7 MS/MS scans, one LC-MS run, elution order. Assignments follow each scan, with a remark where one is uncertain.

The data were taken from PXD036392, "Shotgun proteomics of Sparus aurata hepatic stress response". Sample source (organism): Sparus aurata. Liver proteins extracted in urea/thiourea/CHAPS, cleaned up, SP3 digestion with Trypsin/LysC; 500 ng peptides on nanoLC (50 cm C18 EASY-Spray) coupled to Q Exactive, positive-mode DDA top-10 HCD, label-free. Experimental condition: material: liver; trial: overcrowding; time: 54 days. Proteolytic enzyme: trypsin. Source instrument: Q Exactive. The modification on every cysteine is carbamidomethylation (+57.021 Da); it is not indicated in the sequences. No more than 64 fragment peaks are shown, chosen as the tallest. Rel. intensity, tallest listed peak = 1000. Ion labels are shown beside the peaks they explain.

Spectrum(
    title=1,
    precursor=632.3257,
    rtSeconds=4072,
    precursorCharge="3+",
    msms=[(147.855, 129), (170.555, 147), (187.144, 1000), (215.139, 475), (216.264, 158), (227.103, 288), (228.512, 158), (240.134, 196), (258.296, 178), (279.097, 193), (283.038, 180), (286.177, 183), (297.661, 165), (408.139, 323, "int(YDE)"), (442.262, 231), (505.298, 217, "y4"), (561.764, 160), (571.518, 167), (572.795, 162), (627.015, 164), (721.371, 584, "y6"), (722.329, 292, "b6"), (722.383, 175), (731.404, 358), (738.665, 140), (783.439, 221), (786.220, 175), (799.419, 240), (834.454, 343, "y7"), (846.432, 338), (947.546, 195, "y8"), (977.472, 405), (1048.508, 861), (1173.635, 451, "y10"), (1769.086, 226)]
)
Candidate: SKYDEVPELLSETEKK
Conf.: high
Other contenders: none close
PTMs: none | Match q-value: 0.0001

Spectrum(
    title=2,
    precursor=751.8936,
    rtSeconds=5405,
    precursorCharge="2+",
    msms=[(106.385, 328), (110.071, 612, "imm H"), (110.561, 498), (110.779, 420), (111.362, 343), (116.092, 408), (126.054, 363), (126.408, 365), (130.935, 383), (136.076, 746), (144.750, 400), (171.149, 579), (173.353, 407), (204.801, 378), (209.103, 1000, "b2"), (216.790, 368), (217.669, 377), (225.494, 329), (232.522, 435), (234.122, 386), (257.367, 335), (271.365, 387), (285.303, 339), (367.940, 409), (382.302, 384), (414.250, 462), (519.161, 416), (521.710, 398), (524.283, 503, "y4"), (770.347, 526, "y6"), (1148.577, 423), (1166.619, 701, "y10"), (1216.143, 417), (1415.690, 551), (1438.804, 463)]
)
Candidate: AHQGLLLMDTTFR
Conf.: high
Other contenders: none close
PTMs: none | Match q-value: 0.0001

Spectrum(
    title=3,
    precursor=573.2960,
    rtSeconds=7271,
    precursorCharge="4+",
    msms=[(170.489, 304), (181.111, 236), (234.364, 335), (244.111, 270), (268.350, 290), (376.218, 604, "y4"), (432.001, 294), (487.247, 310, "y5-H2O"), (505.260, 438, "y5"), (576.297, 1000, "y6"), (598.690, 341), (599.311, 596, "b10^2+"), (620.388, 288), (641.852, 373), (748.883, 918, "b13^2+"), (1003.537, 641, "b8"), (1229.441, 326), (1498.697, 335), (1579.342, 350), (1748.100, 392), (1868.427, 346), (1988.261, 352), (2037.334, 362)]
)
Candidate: WRYPSLSLHGIEGAFAETGAK
Conf.: high
Other contenders: none close
PTMs: none | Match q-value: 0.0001

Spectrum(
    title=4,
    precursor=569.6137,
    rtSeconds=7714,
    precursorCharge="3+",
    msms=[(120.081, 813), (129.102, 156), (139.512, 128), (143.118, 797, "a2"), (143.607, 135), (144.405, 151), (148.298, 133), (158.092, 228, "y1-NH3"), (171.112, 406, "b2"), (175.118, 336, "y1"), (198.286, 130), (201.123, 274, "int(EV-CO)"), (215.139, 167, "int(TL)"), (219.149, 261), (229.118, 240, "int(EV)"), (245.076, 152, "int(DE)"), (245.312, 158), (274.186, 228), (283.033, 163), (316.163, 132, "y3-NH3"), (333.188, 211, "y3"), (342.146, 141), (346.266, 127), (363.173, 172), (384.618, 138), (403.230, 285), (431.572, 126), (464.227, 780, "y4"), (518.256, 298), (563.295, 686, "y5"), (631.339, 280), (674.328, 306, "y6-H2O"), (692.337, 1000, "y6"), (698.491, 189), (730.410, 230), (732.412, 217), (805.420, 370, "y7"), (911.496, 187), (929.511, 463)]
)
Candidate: GLGTDEDTLIEVMASR
Conf.: high
Other contenders: none close
PTMs: none | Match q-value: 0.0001

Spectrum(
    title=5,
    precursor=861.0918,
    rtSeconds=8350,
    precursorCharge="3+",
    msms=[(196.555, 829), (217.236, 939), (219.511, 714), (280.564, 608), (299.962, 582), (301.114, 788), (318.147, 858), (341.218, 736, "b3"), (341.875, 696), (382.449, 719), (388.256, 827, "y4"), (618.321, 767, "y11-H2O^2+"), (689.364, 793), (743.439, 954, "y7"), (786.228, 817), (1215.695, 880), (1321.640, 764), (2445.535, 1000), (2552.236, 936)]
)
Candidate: VLQFMGTSTFSEYTVM[Oxidation]NQIAVAK
Conf.: low
Other contenders: VLQFM[Oxidation]GTSTFSEYTVMNQIAVAK (very low)
Same sequence; the site is what is uncertain.

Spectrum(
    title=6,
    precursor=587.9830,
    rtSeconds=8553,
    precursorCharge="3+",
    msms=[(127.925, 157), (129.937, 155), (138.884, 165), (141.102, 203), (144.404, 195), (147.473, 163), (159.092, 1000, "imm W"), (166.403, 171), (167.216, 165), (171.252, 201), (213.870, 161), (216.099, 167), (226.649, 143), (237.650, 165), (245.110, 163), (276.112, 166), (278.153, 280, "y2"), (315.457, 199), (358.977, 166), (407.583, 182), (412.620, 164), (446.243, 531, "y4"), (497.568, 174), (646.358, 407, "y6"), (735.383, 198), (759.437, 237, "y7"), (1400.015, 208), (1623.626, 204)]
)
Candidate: IFNTNNLWISLPAMK
Conf.: high
Other contenders: none close
PTMs: none | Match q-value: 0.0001

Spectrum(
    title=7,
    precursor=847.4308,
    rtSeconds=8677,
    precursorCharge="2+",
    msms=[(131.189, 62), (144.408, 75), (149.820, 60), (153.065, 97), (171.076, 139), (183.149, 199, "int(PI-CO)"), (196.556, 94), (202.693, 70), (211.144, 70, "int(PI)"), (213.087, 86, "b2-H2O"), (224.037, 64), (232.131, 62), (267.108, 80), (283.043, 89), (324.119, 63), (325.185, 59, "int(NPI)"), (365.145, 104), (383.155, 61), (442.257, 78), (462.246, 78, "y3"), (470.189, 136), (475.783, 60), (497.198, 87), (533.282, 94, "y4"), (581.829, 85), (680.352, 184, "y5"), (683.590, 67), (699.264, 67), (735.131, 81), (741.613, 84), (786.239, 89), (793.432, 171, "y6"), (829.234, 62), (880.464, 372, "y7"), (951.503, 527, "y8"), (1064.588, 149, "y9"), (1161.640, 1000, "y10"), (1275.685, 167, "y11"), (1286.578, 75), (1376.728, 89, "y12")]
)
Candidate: ETSTNPIASIFAWTR
Conf.: very high
Other contenders: none close
PTMs: none | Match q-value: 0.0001